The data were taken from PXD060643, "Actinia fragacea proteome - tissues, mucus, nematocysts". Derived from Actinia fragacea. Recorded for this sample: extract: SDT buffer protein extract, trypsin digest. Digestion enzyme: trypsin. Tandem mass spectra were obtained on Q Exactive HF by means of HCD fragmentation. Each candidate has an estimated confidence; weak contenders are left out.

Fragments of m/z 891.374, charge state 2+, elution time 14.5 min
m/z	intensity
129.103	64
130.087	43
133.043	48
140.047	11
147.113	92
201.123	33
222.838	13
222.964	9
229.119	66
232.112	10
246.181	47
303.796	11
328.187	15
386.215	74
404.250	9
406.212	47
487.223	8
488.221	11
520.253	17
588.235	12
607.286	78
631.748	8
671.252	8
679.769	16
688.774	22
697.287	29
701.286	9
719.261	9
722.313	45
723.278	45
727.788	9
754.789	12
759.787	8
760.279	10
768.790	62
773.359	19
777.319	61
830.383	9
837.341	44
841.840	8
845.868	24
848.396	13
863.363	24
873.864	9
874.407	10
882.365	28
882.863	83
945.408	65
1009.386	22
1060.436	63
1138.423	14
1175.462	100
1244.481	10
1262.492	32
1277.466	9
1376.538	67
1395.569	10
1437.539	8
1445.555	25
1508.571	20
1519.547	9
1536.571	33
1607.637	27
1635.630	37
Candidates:
1) VEVC[Carbamidomethyl]REGDDN[Deamidated]SNC[Carbamidomethyl]VK | 99%
Mods: carbamidomethylation on C4, deamidation on N10 and carbamidomethylation on C13
Monoisotopic mass: 1780.7356 Da
Explained intensity: 80%
Backbone bonds with an ion: 14 of 14
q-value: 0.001
Protein match: ZP domain-containing protein-like (LOC116286477, A0A6P8H8V9)
Position in protein: 284-298
Measured neutral mass: 1780.733 Da
Residues the ladder does not order: none
Ion assignments: 129.103: y(1)-H2O, 130.087: y(1)-NH3, 133.043: imm. C(cam), 147.113: y(1), 201.123: a(2), 229.119: b(2), 246.181: y(2), 328.187: b(3), 406.212: y(3), 488.221: b(4), 520.253: y(4), 588.235: b(10)^2+, 607.286: y(5), 631.748: b(11)^2+, 679.769: b(12)-H2O^2+, 688.774: b(12)^2+, 722.313: y(6), 727.788: y(12)^2+, 759.787: b(13)-H2O^2+, 760.279: b(13)-NH3^2+, 768.790: b(13)^2+, 773.359: b(6), 777.319: y(13)^2+, 830.383: b(7), 837.341: y(7), 841.840: y(14)^2+, 882.365: p-H2O^2+, 882.863: p-NH3^2+, 945.408: b(8), 1009.386: y(9), 1060.436: b(9), 1138.423: y(10), 1175.462: b(10), 1244.481: b(11)-H2O, 1262.492: b(11), 1376.538: b(12), 1437.539: y(12)-NH3, 1508.571: a(13), 1519.547: b(13)-NH3, 1536.571: b(13), 1607.637: a(14), 1635.630: b(14)